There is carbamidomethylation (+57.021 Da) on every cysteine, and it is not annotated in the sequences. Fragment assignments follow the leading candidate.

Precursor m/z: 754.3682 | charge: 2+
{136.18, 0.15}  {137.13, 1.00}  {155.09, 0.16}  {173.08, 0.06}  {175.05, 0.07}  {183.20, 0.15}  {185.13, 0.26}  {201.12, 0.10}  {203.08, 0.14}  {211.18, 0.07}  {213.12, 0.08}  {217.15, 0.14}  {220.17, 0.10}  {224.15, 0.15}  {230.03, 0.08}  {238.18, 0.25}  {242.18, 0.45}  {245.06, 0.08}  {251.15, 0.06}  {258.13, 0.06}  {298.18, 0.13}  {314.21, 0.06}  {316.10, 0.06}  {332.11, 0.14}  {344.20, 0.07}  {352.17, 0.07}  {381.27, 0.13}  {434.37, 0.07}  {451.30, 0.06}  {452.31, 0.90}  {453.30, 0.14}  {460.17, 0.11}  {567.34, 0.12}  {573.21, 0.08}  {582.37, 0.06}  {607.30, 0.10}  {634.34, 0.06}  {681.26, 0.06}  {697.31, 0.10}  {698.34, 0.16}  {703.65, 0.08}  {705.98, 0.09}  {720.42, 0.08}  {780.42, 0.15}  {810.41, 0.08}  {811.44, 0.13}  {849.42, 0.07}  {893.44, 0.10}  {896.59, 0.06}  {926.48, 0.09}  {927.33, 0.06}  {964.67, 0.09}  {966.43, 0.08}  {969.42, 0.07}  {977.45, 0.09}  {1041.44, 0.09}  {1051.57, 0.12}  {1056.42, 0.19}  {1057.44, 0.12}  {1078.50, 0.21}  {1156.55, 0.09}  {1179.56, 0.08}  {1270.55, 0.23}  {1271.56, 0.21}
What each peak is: y1-H2O at 137.13, y1 at 155.09, b2-H2O at 220.17, y2-H2O at 224.15, b2 at 238.18, y2 at 242.18, b3 at 352.17, y4-H2O at 434.37, y4 at 452.31, y4 M+1 at 453.30, y5 at 567.34, b5 at 582.37, y6-NH3 at 681.26, b6 at 697.31, y6 at 698.34, b7 at 810.41, y7 at 811.44, y8 at 926.48, y8 M+1 at 927.33, y9 at 1041.44, b9 at 1056.42, b9 M+1 at 1057.44, y10 at 1156.55, y11 at 1270.55, y11 M+1 at 1271.56
Ranked matches:
1) TK[+8.0142]NDDDIMDPISK[+8.0142] - 99%
Mods: a heavy SILAC label on K2 and a heavy SILAC label on K13 | Theoretical neutral mass: 1506.7207 Da | Precursor mass error: +0.8 ppm | Cleavages seen: 10 of 12 | Protein match: Serine/threonine-protein phosphatase 4 regulatory subunit 3A (PPP4R3A, Q6IN85) | Taxon: Homo sapiens | Observed mass: 1506.722 Da | Order taken from the database: T1-K2, P10-I11

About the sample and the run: organism=Homo sapiens. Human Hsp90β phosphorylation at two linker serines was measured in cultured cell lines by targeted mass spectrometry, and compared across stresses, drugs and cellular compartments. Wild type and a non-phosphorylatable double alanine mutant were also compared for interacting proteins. Acquisition instrument: Orbitrap Fusion. Fragment tolerance: 0.5 m/z.